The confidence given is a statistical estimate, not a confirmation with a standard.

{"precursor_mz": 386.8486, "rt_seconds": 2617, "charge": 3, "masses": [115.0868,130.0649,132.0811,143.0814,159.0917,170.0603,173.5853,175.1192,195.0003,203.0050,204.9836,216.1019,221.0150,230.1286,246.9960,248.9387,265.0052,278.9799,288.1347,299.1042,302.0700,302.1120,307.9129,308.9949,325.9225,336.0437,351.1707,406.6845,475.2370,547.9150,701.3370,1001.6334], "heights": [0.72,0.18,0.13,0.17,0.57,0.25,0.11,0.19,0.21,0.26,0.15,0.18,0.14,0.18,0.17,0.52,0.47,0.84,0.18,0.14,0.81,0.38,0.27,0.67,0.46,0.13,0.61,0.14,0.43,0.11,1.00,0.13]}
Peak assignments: [(175.1192, "y1"), (475.2370, "y3"), (701.3370, "y5"), (351.1707, "y5^2"), (143.0814, "b2"), (406.6845, "y6-18^2"), (115.0868, "a2"), (159.0917, "imm W")]
Candidates, best first:
* AAWEPEYHR: fairly confident, 95%
Mods: none | Chemical formula: C53H71N15O15 | Error: -1.2 ppm | Matched intensity: 35% | Backbone bonds with an ion: 4 of 8 | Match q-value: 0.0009

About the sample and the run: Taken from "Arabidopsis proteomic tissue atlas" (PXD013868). The sample under study is from Arabidopsis thaliana. Experimental condition: strain: Columbia-0; genotype: wild type. Enzymatic digestion was performed using trypsin. Fragment spectra were generated by HCD and measured on Q Exactive HF.